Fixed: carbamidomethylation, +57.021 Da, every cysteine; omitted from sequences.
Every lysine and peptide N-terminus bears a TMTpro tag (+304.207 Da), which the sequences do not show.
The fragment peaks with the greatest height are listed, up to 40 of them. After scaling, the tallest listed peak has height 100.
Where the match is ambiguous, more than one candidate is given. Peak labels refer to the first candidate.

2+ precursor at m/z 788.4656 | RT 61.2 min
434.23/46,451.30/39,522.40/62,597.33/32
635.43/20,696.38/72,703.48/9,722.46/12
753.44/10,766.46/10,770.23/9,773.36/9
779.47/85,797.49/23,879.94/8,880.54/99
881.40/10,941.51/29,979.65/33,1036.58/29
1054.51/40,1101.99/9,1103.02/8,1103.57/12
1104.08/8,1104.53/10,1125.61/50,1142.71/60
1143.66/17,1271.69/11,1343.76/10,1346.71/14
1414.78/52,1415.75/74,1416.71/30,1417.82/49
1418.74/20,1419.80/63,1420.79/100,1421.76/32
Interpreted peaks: y1 (451.30), y2 (522.40), y3 (635.43), y4 (722.46), y6 (880.54), y7 (979.65), y8 (1142.71), b1 (434.23), b2 (597.33), b3 (696.38), b4 (797.49), b6 (941.51), b7 (1054.51), b8 (1125.61), b7-18 (1036.58), y6 iso1 (881.40), y8 iso1 (1143.66)
Call: EYVTGSIAK
P(correct): 99%
PTMs: only the fixed ones | Calculated monoisotopic mass: 1574.9165 Da | Precursor mass error: +0.1 ppm | Backbone bonds with an ion: 8 of 8 | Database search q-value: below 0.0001 | Protein's organism: Streptomyces formicae | Precursor neutral mass: 1574.917 Da | Order taken from the database: none

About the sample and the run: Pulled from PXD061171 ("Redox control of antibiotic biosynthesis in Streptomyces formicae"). Species of origin: Streptomyces formicae. Sample conditions: material: whole-cell biomass; medium: SFM agar; time: 5 days growth. Digested with trypsin. Acquired on Orbitrap Eclipse with CID. Expect fragment mass errors of up to 0.5 m/z.